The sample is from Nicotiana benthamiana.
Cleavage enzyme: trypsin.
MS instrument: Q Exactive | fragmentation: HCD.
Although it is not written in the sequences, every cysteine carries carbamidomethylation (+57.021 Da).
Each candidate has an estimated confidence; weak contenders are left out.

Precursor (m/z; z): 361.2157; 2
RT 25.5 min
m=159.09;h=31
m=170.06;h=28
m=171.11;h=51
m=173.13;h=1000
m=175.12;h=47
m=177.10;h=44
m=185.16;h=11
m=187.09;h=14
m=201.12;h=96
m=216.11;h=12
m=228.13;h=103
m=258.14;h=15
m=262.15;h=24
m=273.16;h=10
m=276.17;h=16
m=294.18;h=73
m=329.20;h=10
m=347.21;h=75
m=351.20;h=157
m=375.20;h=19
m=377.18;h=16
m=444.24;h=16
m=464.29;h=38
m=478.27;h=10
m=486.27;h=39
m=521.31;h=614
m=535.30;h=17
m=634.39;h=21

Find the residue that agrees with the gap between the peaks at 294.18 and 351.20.
gap=57.02; residue=glycine (G); residue mass=57.02

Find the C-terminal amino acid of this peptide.
Lysine, written K.

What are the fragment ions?
294.18: y2 | 351.20: y3 | 464.29: y4 | 521.31: y5 | 634.39: y6 | 201.12: b2 | 258.14: b3 | 276.17: y2-H2O | 173.13: a2 | 171.11: int(IG) | 228.13: int(GLG) | 375.20: int(GLGF)

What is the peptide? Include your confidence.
{"SIGLGFK": "99%"}

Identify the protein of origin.
40S ribosomal protein S11 (LOC104216457, A0A1U7VEL4, Nicotiana sylvestris), residues 38 to 44 (shared; other genes: 4).

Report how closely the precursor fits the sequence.
Theoretical m/z 361.2158; mass error -0.2 ppm.